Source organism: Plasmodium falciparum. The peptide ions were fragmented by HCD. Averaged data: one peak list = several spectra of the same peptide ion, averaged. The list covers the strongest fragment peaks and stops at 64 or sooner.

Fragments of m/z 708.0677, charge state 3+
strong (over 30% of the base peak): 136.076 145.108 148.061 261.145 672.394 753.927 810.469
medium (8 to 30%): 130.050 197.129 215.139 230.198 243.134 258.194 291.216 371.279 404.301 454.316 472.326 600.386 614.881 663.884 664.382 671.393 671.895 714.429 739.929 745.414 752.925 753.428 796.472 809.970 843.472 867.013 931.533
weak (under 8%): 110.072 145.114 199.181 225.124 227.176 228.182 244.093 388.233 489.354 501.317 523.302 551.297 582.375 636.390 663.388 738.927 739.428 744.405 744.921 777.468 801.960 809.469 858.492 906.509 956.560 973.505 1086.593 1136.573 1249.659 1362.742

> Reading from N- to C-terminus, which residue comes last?
The residue is glutamate (E).

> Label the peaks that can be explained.
148.061 -> y1, 261.145 -> y2, 258.194 -> b1, 371.279 -> b2, 472.326 -> b3, 600.386 -> b4, 714.429 -> b5, 843.472 -> b6, 956.560 -> b7, 614.881 -> b8^2+, 672.394 -> b9^2+, 753.927 -> b10^2+, 810.469 -> b11^2+, 867.013 -> b12^2+, 931.533 -> b13^2+, 130.050 -> y1-H2O, 243.134 -> y2-H2O, 454.316 -> b3-H2O, 582.375 -> b4-H2O, 663.388 -> b9-H2O^2+, 663.884 -> b9-NH3^2+, 744.921 -> b10-H2O^2+, 745.414 -> b10-NH3^2+, 801.960 -> b11-NH3^2+, 858.492 -> b12-NH3^2+, 230.198 -> a1, 197.129 -> int. LT-H2O, 199.181 -> int. LI-CO, 215.139 -> int. LT, 227.176 -> int. LI, 244.093 -> int. NE, 388.233 -> int. K[iTRAQ4plex]D, 501.317 -> int. IK[iTRAQ4plex]D, 551.297 -> int. K[iTRAQ4plex]DY, 664.382 -> int. IK[iTRAQ4plex]DY, 136.076 -> imm(Y), 145.108 -> cleaved tag

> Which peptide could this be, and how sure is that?
  [iTRAQ4plex]-ILTQNEIK[iTRAQ4plex]DYLIEIE	very strong

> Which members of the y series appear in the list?
y1 and y2.